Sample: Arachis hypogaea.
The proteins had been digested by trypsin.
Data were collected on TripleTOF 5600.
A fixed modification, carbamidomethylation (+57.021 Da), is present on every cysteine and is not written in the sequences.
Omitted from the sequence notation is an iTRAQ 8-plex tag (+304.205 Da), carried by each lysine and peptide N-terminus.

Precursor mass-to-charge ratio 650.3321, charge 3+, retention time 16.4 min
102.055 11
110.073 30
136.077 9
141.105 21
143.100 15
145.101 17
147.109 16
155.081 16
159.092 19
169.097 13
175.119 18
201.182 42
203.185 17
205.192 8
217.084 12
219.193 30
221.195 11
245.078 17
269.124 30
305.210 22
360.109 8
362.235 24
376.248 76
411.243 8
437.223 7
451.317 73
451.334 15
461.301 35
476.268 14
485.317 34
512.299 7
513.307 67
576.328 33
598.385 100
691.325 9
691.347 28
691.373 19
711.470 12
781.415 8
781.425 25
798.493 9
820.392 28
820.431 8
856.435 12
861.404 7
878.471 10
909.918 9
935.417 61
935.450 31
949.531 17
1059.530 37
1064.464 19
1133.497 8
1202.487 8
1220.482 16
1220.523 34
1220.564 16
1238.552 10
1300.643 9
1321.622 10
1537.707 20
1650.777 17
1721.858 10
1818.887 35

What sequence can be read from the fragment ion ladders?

Precursor (3+) at m/z 650.3321: neutral mass 1947.974 Da.

Here is the y series, read from the C-terminus and starting from water plus a proton (19.018):
y1 451.317: +432.299 = K(+304.21)
y2 598.385: +147.068 = F
y3 711.470: +113.085 = L/I
y4 798.493: +87.023 = S
From the last y ion up to MH+: 1150.49 = a gap that this step does not resolve

b fragments, read from the N-terminus, starting with one proton (1.007):
b1 362.235: +361.228 = G with the terminal +304.21
b2 461.301: +99.066 = V
b3 576.328: +115.027 = D
b4 691.347: +115.019 = D
b5 820.392: +129.045 = E
b6 935.417: +115.025 = D
b7 1064.464: +129.047 = E

From b 1064.464, y 798.493 and the neutral mass: 87.03 = S

Spectrum assigned to GVDDEDESSIFK (calc. 1947.989 Da). Note that the steps do not separate L from I.

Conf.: 99%
Marked peaks: 102.055 = imm. E, 305.210 = whole tag, 362.235 = b1, 451.317 = y1, 461.301 = b2, 576.328 = b3, 598.385 = y2, 691.347 = b4, 711.470 = y3, 798.493 = y4, 820.392 = b5, 935.417 = b6, 1064.464 = b7, 1133.497 = b8-18, 1220.523 = b9-18, 1238.552 = b9